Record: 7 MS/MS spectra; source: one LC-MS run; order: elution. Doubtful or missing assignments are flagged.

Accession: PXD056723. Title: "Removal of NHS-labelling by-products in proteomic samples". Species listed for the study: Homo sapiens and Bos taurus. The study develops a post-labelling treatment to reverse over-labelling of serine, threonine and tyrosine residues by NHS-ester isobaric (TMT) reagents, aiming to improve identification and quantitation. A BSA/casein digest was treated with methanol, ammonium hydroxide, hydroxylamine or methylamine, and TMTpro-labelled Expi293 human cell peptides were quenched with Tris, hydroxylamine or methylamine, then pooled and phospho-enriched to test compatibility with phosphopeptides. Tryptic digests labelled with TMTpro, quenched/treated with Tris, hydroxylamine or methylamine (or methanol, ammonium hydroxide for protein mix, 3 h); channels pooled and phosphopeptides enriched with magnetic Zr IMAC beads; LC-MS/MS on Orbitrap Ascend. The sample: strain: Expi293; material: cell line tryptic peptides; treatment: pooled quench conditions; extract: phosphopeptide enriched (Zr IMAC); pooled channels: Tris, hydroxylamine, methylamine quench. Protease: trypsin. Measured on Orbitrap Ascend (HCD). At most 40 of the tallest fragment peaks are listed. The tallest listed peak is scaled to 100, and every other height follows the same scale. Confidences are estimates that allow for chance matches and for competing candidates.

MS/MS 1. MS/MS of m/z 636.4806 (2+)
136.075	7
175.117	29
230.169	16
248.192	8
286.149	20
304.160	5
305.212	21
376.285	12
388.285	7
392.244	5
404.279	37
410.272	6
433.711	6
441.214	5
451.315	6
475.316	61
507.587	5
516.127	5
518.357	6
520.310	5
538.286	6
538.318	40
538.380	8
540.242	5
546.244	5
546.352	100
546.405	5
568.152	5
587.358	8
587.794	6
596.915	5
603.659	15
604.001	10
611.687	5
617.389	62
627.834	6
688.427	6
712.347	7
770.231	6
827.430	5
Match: unidentified

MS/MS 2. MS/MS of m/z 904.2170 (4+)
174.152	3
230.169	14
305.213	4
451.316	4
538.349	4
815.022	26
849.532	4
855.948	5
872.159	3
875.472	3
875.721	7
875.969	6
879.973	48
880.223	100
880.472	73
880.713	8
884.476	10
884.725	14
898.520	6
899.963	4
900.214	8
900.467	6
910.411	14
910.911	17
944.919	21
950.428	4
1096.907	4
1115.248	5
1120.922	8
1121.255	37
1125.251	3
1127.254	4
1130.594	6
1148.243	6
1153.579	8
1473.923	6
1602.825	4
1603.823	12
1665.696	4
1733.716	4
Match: none found

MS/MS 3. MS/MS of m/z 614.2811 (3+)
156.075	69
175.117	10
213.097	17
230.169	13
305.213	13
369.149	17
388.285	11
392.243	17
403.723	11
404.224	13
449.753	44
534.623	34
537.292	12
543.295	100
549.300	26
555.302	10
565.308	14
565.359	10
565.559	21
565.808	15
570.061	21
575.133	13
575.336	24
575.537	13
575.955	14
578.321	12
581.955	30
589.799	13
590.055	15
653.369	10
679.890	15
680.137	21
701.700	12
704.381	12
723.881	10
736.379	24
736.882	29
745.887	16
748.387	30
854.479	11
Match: no reliable match

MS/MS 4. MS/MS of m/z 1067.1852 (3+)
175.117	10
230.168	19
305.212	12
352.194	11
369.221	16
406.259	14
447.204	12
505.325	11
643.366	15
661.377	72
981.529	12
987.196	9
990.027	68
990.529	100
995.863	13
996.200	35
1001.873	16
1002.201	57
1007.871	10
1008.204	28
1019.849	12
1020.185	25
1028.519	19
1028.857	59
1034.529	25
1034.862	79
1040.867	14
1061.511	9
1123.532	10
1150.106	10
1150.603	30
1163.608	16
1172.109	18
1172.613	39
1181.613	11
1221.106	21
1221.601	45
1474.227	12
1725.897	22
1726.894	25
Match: (tmtpro)-TVSS(ph)PPTS(ph)PRPGSAATVSASTSNIIPPR (85%)
Calculated monoisotopic mass: 3198.5648 Da | Bond coverage: 7 of 27 | Source protein: Signal recognition particle subunit SRP72 (SRP72, O76094) | Location: 618-645
Assigned peaks: y20(2+) iso1 (990.529), prec-H3PO4(3+) iso1 (1034.862), b4-H3PO4 (661.377), y20(2+) (990.027), y24(2+) iso1 (1221.601), y24-H3PO4(2+) iso1 (1172.613), y18 iso1 (1726.894), prec-H3PO4(3+) (1034.529), y18 (1725.897), y24(2+) (1221.106), y24-H3PO4(2+) (1172.109), y3 (369.221), b1 (406.259), tag ion (305.212), b2 (505.325), y3-NH3 (352.194), b8-H3PO4 (1123.532), y1 (175.117), prec-NH3(3+) (1061.511)

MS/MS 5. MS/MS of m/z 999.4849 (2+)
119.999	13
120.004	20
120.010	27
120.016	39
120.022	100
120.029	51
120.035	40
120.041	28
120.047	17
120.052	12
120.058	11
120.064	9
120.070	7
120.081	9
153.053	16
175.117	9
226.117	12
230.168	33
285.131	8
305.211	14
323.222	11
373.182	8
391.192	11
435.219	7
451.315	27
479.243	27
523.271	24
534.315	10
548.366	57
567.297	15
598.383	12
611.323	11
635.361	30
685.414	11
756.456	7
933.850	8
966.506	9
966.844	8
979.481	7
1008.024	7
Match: no peptide assigned

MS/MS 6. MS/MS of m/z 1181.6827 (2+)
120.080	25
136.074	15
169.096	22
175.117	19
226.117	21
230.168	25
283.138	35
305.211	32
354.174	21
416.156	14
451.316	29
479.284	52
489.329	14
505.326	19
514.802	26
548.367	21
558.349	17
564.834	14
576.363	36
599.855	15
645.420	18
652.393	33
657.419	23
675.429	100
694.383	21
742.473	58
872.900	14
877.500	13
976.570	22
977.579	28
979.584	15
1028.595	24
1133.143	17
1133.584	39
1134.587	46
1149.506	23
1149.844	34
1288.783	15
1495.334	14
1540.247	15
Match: (tmtpro)-TVFPGAVPVLPAS(ph)PPPK(tmtpro) (90%)
Calculated monoisotopic mass: 2361.3359 Da | Bond coverage: 8 of 16 | Source protein: Epidermal growth factor receptor substrate 15-like 1 (EPS15L1, Q9UBC2) | Location: 217-233
Assigned peaks: y4 (742.473), b3 (652.393), tag ion (305.211), y1 (451.316), imm F (120.080), b7 (976.570), internal-PGA (226.117), y2 (548.367), b2 (505.326), y3 (645.420), y7-H3PO4 (979.584), y10-H3PO4 (1288.783), b6 (877.500)

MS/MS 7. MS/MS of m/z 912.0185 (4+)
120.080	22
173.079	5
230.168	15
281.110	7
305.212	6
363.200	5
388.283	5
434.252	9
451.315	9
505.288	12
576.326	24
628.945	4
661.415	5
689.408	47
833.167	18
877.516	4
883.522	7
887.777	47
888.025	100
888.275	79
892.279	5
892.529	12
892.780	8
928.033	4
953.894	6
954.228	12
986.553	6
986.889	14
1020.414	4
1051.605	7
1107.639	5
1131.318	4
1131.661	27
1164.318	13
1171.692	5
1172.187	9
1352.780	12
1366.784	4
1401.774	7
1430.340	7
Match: no reliable match